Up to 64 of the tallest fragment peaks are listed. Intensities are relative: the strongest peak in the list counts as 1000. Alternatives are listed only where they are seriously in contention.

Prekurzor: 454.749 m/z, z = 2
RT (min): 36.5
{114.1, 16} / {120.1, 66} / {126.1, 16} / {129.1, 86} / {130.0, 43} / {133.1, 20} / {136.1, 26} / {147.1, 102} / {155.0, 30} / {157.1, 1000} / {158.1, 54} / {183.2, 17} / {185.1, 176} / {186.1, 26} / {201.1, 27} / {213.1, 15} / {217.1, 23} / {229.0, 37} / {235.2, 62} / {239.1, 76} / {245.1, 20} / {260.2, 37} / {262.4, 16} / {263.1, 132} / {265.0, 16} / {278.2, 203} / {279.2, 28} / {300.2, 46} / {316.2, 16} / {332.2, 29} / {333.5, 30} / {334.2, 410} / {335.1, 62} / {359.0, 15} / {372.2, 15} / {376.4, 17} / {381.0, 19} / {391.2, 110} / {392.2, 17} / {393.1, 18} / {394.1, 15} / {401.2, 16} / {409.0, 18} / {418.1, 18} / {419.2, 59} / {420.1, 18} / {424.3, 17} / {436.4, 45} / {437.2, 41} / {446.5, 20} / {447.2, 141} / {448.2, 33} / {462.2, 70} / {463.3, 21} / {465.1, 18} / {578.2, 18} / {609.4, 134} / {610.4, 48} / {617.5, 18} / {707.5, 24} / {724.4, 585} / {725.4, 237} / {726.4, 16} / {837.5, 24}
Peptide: AIDFALMK
P(correct): 55%
Runners-up: ALDFAIMK (confidence 25%); AIDFAIMK (confidence 15%)
Precursor neutral mass: 907.483 Da
Ions assigned under the best match:
{114.1, 16} ? / {120.1, 66} immonium F / {126.1, 16} ? / {129.1, 86} y1-H2O / {130.0, 43} ? / {133.1, 20} ? / {136.1, 26} ? / {147.1, 102} y1 / {155.0, 30} ? / {157.1, 1000} a2 / {158.1, 54} ? / {183.2, 17} ? / {185.1, 176} b2 / {186.1, 26} ? / {201.1, 27} ? / {213.1, 15} ? / {217.1, 23} ? / {229.0, 37} ? / {235.2, 62} ? / {239.1, 76} ? / {245.1, 20} ? / {260.2, 37} y2-H2O / {262.4, 16} ? / {263.1, 132} ? / {265.0, 16} ? / {278.2, 203} y2 / {279.2, 28} ? / {300.2, 46} b3 / {316.2, 16} ? / {332.2, 29} ? / {333.5, 30} ? / {334.2, 410} ? / {335.1, 62} ? / {359.0, 15} ? / {372.2, 15} ? / {376.4, 17} ? / {381.0, 19} ? / {391.2, 110} y3 / {392.2, 17} y3 13C / {393.1, 18} ? / {394.1, 15} ? / {401.2, 16} ? / {409.0, 18} ? / {418.1, 18} ? / {419.2, 59} ? / {420.1, 18} ? / {424.3, 17} ? / {436.4, 45} ? / {437.2, 41} ? / {446.5, 20} ? / {447.2, 141} b4 / {448.2, 33} b4 13C / {462.2, 70} y4 / {463.3, 21} y4 13C / {465.1, 18} ? / {578.2, 18} ? / {609.4, 134} y5 / {610.4, 48} y5 13C / {617.5, 18} ? / {707.5, 24} ? / {724.4, 585} y6 / {725.4, 237} y6 13C / {726.4, 16} ? / {837.5, 24} y7

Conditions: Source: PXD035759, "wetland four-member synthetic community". The peptides come from proteins digested with trypsin. Run on LTQ Orbitrap Elite, fragmented with HCD. Fragment masses are of low resolution, good to about 0.5 m/z.